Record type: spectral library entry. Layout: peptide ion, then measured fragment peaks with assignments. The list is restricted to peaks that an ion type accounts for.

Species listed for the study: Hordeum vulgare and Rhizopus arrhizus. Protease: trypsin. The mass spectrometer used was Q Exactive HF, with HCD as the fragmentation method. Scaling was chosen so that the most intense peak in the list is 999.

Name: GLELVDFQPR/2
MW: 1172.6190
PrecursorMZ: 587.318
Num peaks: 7
86.097 999 imm L/I
143.118 560 a2
171.112 391 b2
272.171 196 y2
547.300 297 y4
662.321 303 y5
761.395 427 y6
Conf.: 0.99